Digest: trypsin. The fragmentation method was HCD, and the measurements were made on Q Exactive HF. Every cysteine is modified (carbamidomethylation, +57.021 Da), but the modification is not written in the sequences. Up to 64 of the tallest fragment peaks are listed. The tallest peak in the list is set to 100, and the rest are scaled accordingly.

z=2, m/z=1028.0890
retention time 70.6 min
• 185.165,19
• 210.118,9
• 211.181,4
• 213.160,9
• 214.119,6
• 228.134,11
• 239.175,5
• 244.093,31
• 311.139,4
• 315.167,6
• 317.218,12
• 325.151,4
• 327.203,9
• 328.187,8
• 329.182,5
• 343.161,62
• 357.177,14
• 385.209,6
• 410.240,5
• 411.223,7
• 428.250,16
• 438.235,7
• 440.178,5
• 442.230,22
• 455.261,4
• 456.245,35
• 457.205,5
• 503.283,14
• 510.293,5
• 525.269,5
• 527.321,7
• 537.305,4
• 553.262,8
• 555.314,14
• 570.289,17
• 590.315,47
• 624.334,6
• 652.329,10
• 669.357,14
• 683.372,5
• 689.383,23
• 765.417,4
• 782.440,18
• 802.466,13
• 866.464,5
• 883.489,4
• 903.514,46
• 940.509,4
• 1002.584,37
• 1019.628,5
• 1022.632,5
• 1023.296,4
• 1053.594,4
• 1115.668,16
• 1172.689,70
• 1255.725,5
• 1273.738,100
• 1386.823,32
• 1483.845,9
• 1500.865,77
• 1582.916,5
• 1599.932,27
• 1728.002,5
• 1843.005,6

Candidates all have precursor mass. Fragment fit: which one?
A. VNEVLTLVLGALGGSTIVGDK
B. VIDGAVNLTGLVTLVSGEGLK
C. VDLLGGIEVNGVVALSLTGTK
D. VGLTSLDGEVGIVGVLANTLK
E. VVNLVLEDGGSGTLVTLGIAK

Pick B, VIDGAVNLTGLVTLVSGEGLK. Series b and y, matched ions: 5 for A, 25 for B, 4 for C, 0 for D and 0 for E.

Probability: 99%
Fragment ions: y_3 +GLK at 317.218, y_5 +GE at 503.283, y_6 +S at 590.315, y_7 +V at 689.383, y_8 +L at 802.466, y_9 +T at 903.514, y_10 +V at 1002.584, y_11 +L at 1115.668, y_12 +G at 1172.689, y_13 +T at 1273.738, y_14 +L at 1386.823, y_15 +N at 1500.865, y_16 +V at 1599.932, y_18 +GA at 1728.002, y_19 +D at 1843.005, b_2 +VI at 213.160, b_3 +D at 328.187, b_4 +G at 385.209, b_5 +A at 456.245, b_6 +V at 555.314, b_7 +N at 669.357, b_8 +L at 782.440, b_9 +T at 883.489, b_10 +G at 940.509, b_11 +L at 1053.594, y_4-H2O at 428.250, y_13-H2O at 1255.725, y_15-NH3 at 1483.845, y_16-NH3 at 1582.916, b_5-H2O at 438.235, b_6-H2O at 537.305, b_7-NH3 at 652.329, b_8-NH3 at 765.417, b_9-NH3 at 866.464, a_2 at 185.165, a_6 at 527.321, internal-VN at 214.119, internal-NL at 228.134, internal-DGA at 244.093, internal-VNL at 327.203, internal-NLT at 329.182, internal-DGAV at 343.161, internal-IDGA at 357.177